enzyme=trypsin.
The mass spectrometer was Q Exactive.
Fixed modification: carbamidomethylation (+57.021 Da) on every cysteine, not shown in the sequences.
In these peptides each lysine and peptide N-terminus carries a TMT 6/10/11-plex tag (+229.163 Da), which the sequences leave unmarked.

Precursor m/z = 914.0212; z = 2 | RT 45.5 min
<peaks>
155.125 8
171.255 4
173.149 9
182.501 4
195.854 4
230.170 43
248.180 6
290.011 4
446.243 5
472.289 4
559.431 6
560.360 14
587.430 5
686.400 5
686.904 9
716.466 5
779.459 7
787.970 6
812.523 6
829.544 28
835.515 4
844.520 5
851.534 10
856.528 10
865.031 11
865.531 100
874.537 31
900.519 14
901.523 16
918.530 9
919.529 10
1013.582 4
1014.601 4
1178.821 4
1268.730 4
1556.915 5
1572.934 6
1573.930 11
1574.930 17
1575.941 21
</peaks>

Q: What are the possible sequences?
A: KES(ph)DIRPSK (confidence 0.99)

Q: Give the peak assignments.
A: 230.170 = intact tag, 559.431 = a1, 560.360 = y3, 587.430 = b1, 716.466 = b2, 812.523 = y5-NH3, 829.544 = y5, 865.031 = parent-H3PO4 2+, 900.519 = b4-H3PO4, 901.523 = b4-H3PO4 13C, 1013.582 = y7-H3PO4

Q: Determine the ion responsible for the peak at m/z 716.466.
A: The peak at m/z 716.466 comes from b2, that is, the first 2 residues (KE), charge 1+.

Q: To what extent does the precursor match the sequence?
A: The expected m/z is 914.0209, making the error +0.4 ppm.

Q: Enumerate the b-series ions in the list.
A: b1 and b2.